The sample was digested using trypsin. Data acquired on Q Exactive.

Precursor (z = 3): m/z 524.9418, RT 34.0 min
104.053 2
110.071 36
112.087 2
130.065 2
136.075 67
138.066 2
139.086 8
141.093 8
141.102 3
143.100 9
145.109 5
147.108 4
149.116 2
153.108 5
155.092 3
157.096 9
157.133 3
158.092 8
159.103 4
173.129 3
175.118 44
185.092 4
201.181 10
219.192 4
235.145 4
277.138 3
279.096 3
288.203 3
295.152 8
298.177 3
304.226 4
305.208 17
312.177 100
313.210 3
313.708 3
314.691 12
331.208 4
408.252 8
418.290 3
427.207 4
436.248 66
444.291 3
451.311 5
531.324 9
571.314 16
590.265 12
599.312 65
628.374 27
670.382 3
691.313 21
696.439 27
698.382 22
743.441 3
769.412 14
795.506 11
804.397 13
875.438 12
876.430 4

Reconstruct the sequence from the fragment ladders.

A precursor at m/z 524.9418 with charge 3+ means a neutral mass of 1571.804 Da.

Reading the y ions from the C-terminus, with water plus a proton (19.018) as the start:
y1 175.118: +156.100 = R
y2 312.177: +137.059 = H
y3 427.207: +115.030 = D
y4 590.265: +163.058 = Y
y5 691.313: +101.048 = T
y6 804.397: +113.084 = L/I
y7 875.438: +71.041 = A
From the end of the y ladder to the whole peptide (MH+): 697.37 = unidentified residues

b ions in order from the N-terminus, measured from a proton (1.007):
b1 436.248: +435.241 = M with the terminal +304.21
b2 599.312: +163.064 = Y
b3 698.382: +99.070 = V
b4 769.412: +71.030 = A

The matched sequence, (+304.21)-MYVALTYDHR, has a theoretical mass of 1571.807 Da. These steps cannot tell L from I.

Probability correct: 99%
Explained peaks: Imm-M (104.053), Imm-H (110.071), Imm-R-NH3 (112.087), Imm-Y (136.075), y1-NH3 (158.092), y1 (175.118), YD internal (279.096), y2-NH3 (295.152), y2 (312.177), a1 (408.252), y3 (427.207), b1 (436.248), a2 (571.314), y4 (590.265), b2 (599.312), a3 (670.382), y5 (691.313), b3 (698.382), b4 (769.412), y6 (804.397), y7 (875.438)